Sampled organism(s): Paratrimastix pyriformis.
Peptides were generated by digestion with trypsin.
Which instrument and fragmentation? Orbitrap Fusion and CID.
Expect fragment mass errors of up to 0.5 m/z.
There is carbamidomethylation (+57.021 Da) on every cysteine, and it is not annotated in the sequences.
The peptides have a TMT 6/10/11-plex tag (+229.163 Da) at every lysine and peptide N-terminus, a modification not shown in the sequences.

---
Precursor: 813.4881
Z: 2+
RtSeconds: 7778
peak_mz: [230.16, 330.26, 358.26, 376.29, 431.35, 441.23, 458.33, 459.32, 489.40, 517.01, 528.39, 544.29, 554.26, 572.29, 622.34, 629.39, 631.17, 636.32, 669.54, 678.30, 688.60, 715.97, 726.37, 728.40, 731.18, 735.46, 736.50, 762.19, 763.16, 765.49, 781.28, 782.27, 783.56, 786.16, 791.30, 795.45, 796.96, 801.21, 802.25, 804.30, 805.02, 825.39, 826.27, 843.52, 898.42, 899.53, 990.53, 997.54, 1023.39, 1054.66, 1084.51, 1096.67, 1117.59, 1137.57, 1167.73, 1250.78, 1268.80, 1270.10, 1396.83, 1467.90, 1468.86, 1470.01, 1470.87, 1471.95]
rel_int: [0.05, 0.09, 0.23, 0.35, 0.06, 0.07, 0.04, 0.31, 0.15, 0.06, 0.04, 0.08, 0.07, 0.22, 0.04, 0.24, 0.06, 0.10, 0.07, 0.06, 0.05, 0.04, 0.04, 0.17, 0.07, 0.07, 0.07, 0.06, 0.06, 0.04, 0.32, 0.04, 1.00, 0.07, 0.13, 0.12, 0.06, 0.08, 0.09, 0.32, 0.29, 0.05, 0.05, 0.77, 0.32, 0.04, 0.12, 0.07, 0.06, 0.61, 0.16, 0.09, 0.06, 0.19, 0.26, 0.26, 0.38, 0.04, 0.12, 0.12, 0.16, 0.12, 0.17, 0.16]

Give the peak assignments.
- 783.56: y4
- 843.52: b6
- 1054.66: y7
- 1268.80: y9
- 376.29: y1
- 804.30: prec-18^2+
- 898.42: y5
- 459.32: b2
- 1167.73: y8
- 1250.78: b9
- 629.39: b4
- 358.26: b1
- 572.29: b3
- 1137.57: b8
- 728.40: b5
- 489.40: y2
- 990.53: b7
- 636.32: y3
- 330.26: a1
- 544.29: a3
- 554.26: b3-18
- 997.54: y6
- 441.23: b2-18
- 431.35: a2
- 825.39: b6-18
- 765.49: y4-18
- 899.53: y5 isotope

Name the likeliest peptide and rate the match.
QTIGVDFFIK - 99%

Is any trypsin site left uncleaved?
Zero missed sites.

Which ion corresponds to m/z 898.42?
The peak at m/z 898.42 is assigned to y5, which represents the last 5 residues (DFFIK), charge 1+.